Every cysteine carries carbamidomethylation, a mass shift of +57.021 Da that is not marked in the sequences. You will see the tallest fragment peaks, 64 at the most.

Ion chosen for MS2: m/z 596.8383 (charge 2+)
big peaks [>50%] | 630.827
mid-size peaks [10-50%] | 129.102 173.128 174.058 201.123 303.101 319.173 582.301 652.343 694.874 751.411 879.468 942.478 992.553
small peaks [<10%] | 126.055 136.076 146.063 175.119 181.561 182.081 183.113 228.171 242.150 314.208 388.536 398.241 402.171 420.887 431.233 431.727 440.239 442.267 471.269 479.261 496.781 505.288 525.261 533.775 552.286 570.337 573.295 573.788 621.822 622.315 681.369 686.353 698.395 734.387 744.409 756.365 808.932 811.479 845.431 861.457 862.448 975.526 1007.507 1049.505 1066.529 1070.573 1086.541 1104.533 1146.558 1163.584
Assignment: TVIQVGREKY
Estimated confidence: 0.99
Modifications: none
Formula: C53H89N15O16
Calculated mass: 1191.6612 Da
Precursor mass error: +0.7 ppm
Explained intensity: 33%
Protein match: Rab11 family-interacting protein 5 (RAB11FIP5, Q9BXF6)
Order not fixed by the main ion series: T1-V2, G6-K9
Peak annotations:
136.08  imm. Y
173.13  a2
182.08  y1
183.11  b2-H2O
201.12  b2
314.21  b3
398.24  int IQVG
431.23  y7-H2O²⁺
431.73  y7-NH3²⁺
440.24  y7²⁺
442.27  b4
471.27  int GREK
496.78  y8²⁺
652.34  y5
734.39  y6-NH3
751.41  y6
861.46  y7-H2O
862.45  y7-NH3
879.47  y7
975.53  y8-NH3
992.55  y8

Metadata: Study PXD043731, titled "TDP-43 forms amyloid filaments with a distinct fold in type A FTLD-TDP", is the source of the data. Species of origin: Homo sapiens. The sample was digested using chymotrypsin. Peptides were fragmented with HCD and the spectra were recorded on Orbitrap Eclipse.